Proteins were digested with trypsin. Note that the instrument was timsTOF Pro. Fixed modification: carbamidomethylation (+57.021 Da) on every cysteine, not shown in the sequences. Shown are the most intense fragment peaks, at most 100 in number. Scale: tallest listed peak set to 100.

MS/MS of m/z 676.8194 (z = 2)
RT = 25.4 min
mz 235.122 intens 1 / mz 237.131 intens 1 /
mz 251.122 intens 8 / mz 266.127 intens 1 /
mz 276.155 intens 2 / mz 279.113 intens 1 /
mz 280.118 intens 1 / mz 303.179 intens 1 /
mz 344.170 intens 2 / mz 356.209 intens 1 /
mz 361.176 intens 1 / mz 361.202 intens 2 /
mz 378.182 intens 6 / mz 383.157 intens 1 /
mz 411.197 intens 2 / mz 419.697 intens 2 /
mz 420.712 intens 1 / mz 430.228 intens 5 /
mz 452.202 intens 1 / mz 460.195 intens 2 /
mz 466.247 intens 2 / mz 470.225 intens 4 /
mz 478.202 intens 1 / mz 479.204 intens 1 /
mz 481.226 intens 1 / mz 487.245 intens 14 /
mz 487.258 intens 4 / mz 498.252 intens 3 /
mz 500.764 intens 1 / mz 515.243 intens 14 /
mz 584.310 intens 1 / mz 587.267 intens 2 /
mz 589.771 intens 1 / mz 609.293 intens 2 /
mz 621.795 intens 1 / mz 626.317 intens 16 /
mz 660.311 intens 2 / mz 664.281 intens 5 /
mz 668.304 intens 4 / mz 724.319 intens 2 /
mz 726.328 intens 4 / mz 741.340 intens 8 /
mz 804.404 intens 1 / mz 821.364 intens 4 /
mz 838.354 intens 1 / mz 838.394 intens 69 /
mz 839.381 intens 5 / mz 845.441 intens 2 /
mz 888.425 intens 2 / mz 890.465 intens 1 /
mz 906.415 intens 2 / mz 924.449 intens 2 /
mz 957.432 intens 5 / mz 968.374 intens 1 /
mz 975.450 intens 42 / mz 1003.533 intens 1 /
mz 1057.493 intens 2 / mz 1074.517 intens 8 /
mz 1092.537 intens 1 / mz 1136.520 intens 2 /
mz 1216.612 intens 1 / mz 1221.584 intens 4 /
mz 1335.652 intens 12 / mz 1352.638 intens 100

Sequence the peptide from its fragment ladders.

With a charge of 2+, the precursor at m/z 676.8194 amounts to 1351.624 Da as a neutral molecule.

Here is the y series, read from the C-terminus and starting from water plus a proton (19.018):
y2 361.202: +342.184 = possibly R + W (order not shown)
y3 498.252: +137.050 = H
y4 626.317: +128.065 = Q
y5 741.340: +115.023 = D
y6 838.394: +97.054 = P
y7 975.450: +137.056 = H
y8 1074.517: +99.067 = V
y9 1221.584: +147.067 = F
The last y ion falls 131.05 short of MH+, which corresponds to M

b ions read from the N-terminal end; the starting point is a proton (1.007):
b2 279.113: +278.106 = possibly D + Y, or F + M (order not shown)
b3 378.182: +99.069 = V
b4 515.243: +137.061 = H

Partial sequence: MFVHPDQH[gap 342.184].

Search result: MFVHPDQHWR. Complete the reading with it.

Gap 342.184 -> WR (342.180)
The peptide's calculated mass is 1351.624 Da.

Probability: 99%
Peak labels: y6 at 838.394; y7 at 975.450; y4 at 626.317; a4 at 487.245; b4 at 515.243; a2 at 251.122; y8 at 1074.517; y5 at 741.340; b3 at 378.182; y7-H2O at 957.432; internal PDQHW at 664.281; precursor-NH3 2+ at 668.304; y6-NH3 at 821.364; y9 at 1221.584; y3 at 498.252; y4-NH3 at 609.293; y6 2+ at 419.697; y2 at 361.202; y5-NH3 at 724.319; y2-NH3 at 344.170; y8-NH3 at 1057.493; y3-NH3 at 481.226; b2 at 279.113; internal HPDQ at 478.202; internal QHW at 452.202; b9 2+ at 589.771; b7-NH3 at 838.354